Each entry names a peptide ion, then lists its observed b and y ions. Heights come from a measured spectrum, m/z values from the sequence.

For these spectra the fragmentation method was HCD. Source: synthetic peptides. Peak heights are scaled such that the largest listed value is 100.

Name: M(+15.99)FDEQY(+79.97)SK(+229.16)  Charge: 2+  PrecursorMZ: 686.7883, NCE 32
295.111/54.0 [b2]
376.276/50.0 [y1]
410.138/34.0 [b3]
417.702/10.0 [y4²⁺]
463.308/100.0 [y2]
539.181/13.0 [b4]
706.337/69.0 [y3]
834.396/11.0 [y4]
963.439/6.0 [y5]
1078.466/22.0 [y6]

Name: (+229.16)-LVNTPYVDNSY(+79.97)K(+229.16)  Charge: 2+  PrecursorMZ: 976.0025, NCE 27
343.254/66.0 [b1]
376.276/31.0 [y1]
442.323/70.0 [b2]
556.366/49.0 [b3]
619.305/12.0 [y2]
647.800/8.0 [y8²⁺]
657.413/100.0 [b4]
706.337/15.0 [y3]
820.380/80.0 [y4]
917.529/14.0 [b6]
935.407/35.0 [y5]
1016.598/26.0 [b7]
1034.476/11.0 [y6]
1131.625/52.0 [b8]
1197.539/5.0 [y7]
1294.592/54.0 [y8]
1395.640/9.0 [y9]
1509.682/20.0 [y10]
1608.751/9.0 [y11]

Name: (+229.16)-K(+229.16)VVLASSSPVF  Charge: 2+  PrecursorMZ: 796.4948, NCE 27
166.086/1.0 [y1]
265.155/5.0 [y2]
362.207/56.0 [y3]
449.239/9.0 [y4]
485.347/13.0 [b5²⁺]
528.863/15.0 [b6²⁺]
572.379/24.0 [b7²⁺]
587.428/4.0 [b1]
615.895/100.0 [b8²⁺]
623.304/1.0 [y6]
664.421/4.0 [b9²⁺]
686.497/4.0 [b2]
694.341/2.0 [y7]
713.955/92.0 [b10²⁺]
785.565/7.0 [b3]
807.425/1.0 [y8]
898.649/8.0 [b4]
969.686/9.0 [b5]
1056.718/6.0 [b6]
1143.750/10.0 [b7]
1230.782/33.0 [b8]

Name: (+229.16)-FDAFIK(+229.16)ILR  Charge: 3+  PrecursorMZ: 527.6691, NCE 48
175.119/80.3 [y1]
288.203/9.8 [y2]
377.239/16.4 [b1]
401.287/11.5 [y3]
492.266/100.0 [b2]
509.852/1.6 [y6²⁺]
545.371/19.7 [y7²⁺]
563.303/78.7 [b3]
590.860/44.3 [b6²⁺]
602.884/4.9 [y8²⁺]
647.402/4.9 [b7²⁺]
703.944/4.9 [b8²⁺]
710.371/90.2 [b4]
758.545/8.2 [y4]
823.455/29.5 [b5]
871.629/6.6 [y5]
1018.697/4.9 [y6]
1089.735/6.6 [y7]
1204.761/6.6 [y8]

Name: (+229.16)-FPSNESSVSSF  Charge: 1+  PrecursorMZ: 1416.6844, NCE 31
377.239/100.0 [b1]
474.291/7.0 [b2]
561.323/15.0 [b3]
675.366/25.0 [b4]
804.409/57.0 [b5]
891.441/41.0 [b6]
978.473/78.0 [b7]
1040.453/35.0 [y10]
1077.541/53.0 [b8]
1164.573/34.0 [b9]
1251.605/18.0 [b10]

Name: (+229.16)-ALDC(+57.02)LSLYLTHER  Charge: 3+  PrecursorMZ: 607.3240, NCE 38
175.119/41.0 [y1]
221.114/11.0 [y3²⁺]
271.638/12.0 [y4²⁺]
301.207/16.0 [b1]
304.162/17.0 [y2]
328.180/10.0 [y5²⁺]
409.711/13.0 [y6²⁺]
414.291/27.0 [b2]
441.220/30.0 [y3]
466.253/3.0 [y7²⁺]
509.769/2.0 [y8²⁺]
529.318/100.0 [b3]
542.268/77.0 [y4]
655.352/67.0 [y5]
689.349/97.0 [b4]
802.433/21.0 [b5]
818.416/69.0 [y6]
889.465/35.0 [b6]
931.500/24.0 [y7]
1002.549/12.0 [b7]
1018.532/28.0 [y8]
1131.616/2.0 [y9]
1165.612/3.0 [b8]

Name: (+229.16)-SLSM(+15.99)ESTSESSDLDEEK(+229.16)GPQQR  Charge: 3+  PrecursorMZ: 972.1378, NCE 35
175.119/21.5 [y1]
303.178/6.2 [y2]
317.202/24.6 [b1]
430.286/20.0 [b2]
471.788/29.2 [y6²⁺]
517.318/15.4 [b3]
528.289/12.3 [y4]
536.309/21.5 [y7²⁺]
585.310/29.2 [y5]
600.830/100.0 [y8²⁺]
658.344/10.8 [y9²⁺]
664.354/6.2 [b4]
714.886/83.1 [y10²⁺]
772.399/6.2 [y11²⁺]
793.396/9.2 [b5]
815.915/7.7 [y12²⁺]
859.431/21.5 [y13²⁺]
880.428/6.2 [b6]
923.953/6.2 [y14²⁺]
942.568/9.2 [y6]
967.469/23.1 [y15²⁺]
981.476/6.2 [b7]
1017.992/12.3 [y16²⁺]
1061.509/18.5 [y17²⁺]
1068.508/3.1 [b8]
1071.611/7.7 [y7]
1126.030/9.2 [y18²⁺]
1165.552/3.1 [b17²⁺]
1194.062/3.1 [b18²⁺]
1197.551/6.2 [b9]
1199.547/3.1 [y19²⁺]
1200.653/13.8 [y8]
1243.063/3.1 [y20²⁺]
1284.583/1.5 [b10]
1299.606/3.1 [y21²⁺]
1315.680/10.8 [y9]
1370.647/4.6 [b21²⁺]
1371.615/4.6 [b11]
1428.764/7.7 [y10]
1486.642/6.2 [b12]
1543.791/3.1 [y11]
1630.823/3.1 [y12]
1714.753/3.1 [b14]
1717.855/3.1 [y13]

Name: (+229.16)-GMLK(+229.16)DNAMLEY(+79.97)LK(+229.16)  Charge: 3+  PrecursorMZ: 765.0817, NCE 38
287.192/9.0 [b1]
376.276/69.0 [y1]
418.232/14.0 [b2]
444.791/9.0 [b4²⁺]
487.762/4.0 [y5²⁺]
489.360/26.0 [y2]
502.304/100.0 [b5²⁺]
531.316/8.0 [b3]
559.326/47.0 [b6²⁺]
594.844/62.0 [b7²⁺]
660.364/68.0 [b8²⁺]
716.906/56.0 [b9²⁺]
781.428/49.0 [b10²⁺]
861.432/9.0 [y4]
881.964/3.0 [y10²⁺]
902.943/13.0 [b11²⁺]
938.506/3.0 [y11²⁺]
974.516/18.0 [y5]
1003.601/7.0 [b5]
1105.557/8.0 [y6]
1117.644/3.0 [b6]
1176.594/4.0 [y7]
1188.681/3.0 [b7]
1290.637/6.0 [y8]
1319.722/3.0 [b8]